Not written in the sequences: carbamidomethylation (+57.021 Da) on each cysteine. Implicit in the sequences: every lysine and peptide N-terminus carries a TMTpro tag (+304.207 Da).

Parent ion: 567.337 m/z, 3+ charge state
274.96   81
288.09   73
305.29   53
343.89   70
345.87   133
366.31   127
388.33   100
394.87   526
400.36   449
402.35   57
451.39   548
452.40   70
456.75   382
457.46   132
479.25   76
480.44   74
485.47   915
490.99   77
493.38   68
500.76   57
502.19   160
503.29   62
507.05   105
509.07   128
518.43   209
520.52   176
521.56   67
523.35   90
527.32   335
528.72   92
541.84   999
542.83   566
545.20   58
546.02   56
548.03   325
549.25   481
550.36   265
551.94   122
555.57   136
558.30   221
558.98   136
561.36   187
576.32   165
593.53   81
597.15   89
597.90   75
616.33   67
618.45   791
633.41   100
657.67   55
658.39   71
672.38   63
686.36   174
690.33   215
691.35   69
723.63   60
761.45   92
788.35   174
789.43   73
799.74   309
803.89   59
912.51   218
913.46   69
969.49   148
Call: GPGIGLLGIS(ph)K
Confidence: 99%
Mods: phosphorylation on S10; Molecular formula: C62[13C]14H133N14[15N]4O22P; Theoretical neutral mass: 1698.9931 Da; Matched intensity: 54%; Bond coverage: 5 of 10; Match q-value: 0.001
Fragment ions:
b(5) 2+: 343.89
y(4)-H3PO4 2+: 345.87
y(3) 2+: 366.31
y(4) 2+: 394.87
b(6) 2+: 400.36
y(5)-H3PO4 2+: 402.35
y(1) or y(5) 2+: 451.39
b(7) 2+: 456.75
b(8) 2+: 485.47
b(9) 2+: 541.84
precursor-H2O 3+: 561.36
b(10)-H3PO4 2+: 576.32
b(10)-H2O 2+: 616.33
y(2): 618.45
y(3)-H3PO4: 633.41
b(5): 686.36
y(4)-H3PO4: 690.33
y(4)-H3PO4 isotope: 691.35
y(4): 788.35
y(4) isotope: 789.43
b(7): 912.51
b(7) isotope: 913.46
b(8): 969.49

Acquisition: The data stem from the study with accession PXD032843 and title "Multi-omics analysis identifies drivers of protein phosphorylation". Organism of origin: Mus musculus. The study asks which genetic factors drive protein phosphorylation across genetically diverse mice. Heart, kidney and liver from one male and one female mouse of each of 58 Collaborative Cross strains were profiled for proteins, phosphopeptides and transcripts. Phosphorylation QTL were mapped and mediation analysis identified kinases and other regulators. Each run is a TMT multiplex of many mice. Sample details: strain: Collaborative Cross strains (mixed in multiplex); material: kidney; treatment: fasted 6 hours; extract: Fe-NTA phosphopeptide enrichment; multiplexed samples: male and female mice of 58 Collaborative Cross strains plus pooled reference. Cleavage enzyme: trypsin. Frag. method: CID. MS2 resolution: low (0.5 m/z tolerance).